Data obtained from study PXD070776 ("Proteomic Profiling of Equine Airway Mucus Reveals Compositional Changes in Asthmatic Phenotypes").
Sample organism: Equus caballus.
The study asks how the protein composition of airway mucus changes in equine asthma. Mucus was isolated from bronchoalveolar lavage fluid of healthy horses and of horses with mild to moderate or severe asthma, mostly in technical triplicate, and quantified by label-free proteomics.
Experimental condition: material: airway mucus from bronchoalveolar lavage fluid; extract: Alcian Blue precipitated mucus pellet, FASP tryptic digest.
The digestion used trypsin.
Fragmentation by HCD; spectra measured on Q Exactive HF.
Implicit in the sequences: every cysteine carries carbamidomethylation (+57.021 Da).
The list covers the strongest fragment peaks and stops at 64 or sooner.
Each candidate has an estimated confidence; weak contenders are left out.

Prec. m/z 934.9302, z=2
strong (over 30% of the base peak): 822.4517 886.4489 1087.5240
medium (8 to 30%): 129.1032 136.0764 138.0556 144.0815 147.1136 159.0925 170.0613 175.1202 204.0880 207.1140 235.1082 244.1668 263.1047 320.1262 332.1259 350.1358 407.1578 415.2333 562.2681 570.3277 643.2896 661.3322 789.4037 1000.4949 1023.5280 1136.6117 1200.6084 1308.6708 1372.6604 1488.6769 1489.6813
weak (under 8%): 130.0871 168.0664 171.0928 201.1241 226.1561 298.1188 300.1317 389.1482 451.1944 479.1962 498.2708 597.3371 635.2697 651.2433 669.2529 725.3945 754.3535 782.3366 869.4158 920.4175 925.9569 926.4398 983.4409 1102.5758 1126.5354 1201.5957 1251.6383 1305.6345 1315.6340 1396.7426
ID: FDSFGDLSNPGAVM[Oxidation]GNPK, 99%
Precursor error: +2.6 ppm | Explained intensity: 67% | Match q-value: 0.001 | Protein: Hemoglobin subunit beta (HBB, P02062) | Position in protein: 42-59 | Precursor neutral mass: 1867.846 Da | Termini: one end was not made by the enzyme
Identified fragments: 147.11 = y1 | 244.17 = y2 | 415.23 = y4 | 562.27 = y5 | 661.33 = y6 | 789.40 = y8 | 886.45 = y9 | 1000.49 = y10 | 1087.52 = y11 | 1200.61 = y12 | 1315.63 = y13 | 1372.66 = y14 | 263.10 = b2 | 350.14 = b3 | 669.25 = b6 | 782.34 = b7 | 129.10 = y1-H2O | 130.09 = y1-NH3 | 226.16 = y2-H2O | 498.27 = y5-CH4SO | 597.34 = y6-CH4SO | 725.39 = y8-CH4SO | 822.45 = y9-CH4SO | 869.42 = y9-NH3 | 1023.53 = y11-CH4SO | 1136.61 = y12-CH4SO | 1251.64 = y13-CH4SO | 332.13 = b3-H2O | 479.20 = b4-H2O | 651.24 = b6-H2O | 235.11 = a2 | 201.12 = internal LS | 320.13 = internal FGD | 407.16 = internal DSFG